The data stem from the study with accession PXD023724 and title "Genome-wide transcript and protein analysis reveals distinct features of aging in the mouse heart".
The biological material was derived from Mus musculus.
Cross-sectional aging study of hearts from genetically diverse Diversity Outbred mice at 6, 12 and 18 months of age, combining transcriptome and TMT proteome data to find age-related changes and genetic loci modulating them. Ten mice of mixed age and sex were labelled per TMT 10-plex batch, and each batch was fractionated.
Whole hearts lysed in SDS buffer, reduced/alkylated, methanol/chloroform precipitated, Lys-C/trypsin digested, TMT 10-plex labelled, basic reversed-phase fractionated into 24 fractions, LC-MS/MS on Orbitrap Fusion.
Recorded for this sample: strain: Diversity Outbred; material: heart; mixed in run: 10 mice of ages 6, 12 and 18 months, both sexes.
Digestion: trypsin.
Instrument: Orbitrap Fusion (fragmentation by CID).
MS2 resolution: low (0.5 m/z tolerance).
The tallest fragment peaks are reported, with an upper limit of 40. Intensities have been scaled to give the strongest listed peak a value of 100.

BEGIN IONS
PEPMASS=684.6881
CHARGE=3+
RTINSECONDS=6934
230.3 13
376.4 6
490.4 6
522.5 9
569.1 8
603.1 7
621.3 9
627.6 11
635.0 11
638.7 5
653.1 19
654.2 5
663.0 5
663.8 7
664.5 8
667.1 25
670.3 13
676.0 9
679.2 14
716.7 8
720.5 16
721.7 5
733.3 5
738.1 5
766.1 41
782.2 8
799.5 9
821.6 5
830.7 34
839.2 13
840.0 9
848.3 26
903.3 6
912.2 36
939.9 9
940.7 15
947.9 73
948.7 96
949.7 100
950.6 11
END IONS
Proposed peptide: (tmt)-YEGGYPALTEVMNK(tmt) and a sodium ion in place of a proton (+21.982 Da), position not fixed by the fragments, 0.90
Source protein: Protein NipSnap homolog 2 (Nipsnap2, O55126) | Location: 125-138 | Measured neutral mass: 2051.042 Da
Peak annotations: {"y1": 376.4, "y2": 490.4, "b2": 522.5, "y3": 621.3, "y9 2+": 627.6, "b10 2+": 667.1, "b11 2+": 716.7, "y4": 720.5, "y4 13C": 721.7, "y12 2+": 766.1, "b12 2+": 782.2, "b5": 799.5, "y13-H2O 2+": 821.6, "y13 2+": 830.7, "b13 2+": 839.2}